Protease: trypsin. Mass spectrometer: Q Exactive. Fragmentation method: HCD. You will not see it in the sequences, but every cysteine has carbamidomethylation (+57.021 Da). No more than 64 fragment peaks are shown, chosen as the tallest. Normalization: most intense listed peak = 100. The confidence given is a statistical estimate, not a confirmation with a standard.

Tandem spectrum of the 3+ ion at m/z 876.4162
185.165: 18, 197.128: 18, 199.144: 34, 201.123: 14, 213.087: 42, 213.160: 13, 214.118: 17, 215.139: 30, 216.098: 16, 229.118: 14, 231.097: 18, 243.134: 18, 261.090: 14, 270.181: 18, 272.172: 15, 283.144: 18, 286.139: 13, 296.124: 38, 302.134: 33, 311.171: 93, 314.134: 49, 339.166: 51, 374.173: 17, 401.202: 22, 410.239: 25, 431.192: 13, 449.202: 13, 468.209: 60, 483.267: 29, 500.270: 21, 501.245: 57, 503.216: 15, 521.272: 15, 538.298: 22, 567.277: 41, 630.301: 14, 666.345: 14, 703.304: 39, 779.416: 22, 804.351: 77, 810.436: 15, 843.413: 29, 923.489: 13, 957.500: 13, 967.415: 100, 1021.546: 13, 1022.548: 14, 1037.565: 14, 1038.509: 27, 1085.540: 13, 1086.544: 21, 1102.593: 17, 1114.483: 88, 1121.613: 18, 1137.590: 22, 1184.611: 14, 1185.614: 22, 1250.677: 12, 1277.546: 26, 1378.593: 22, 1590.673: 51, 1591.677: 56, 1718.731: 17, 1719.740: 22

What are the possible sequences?
- VVTEAPVNVGAPDTYFYTSDYYR: near certain, 99%

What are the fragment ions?
y3 501.245
y5 703.304
y6 804.351
y7 967.415
y8 1114.483
y9 1277.546
y10 1378.593
y12 1590.673
y14 1718.731
b2 199.144
b5 500.270
b8 810.436
b11 1037.565
internal PDT-H2O 296.124
internal TEA 302.134
internal PVN 311.171
internal PDT 314.134
internal VTEA 401.202
internal PVNV 410.239
internal PVNVGA 538.298
y12 isotope 1591.677
y14 isotope 1719.740

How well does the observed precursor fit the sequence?
theoretical_mz=876.4149; error=+1.5 ppm.

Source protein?
N(4)-bis(aminopropyl)spermidine synthase (bpsA, B5Y8E1, Coprothermobacter proteolyticus), residues 289 to 311.

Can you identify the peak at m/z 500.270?
The signal at m/z 500.270 is annotated b5: the first 5 residues (VVTEA), charge 1+.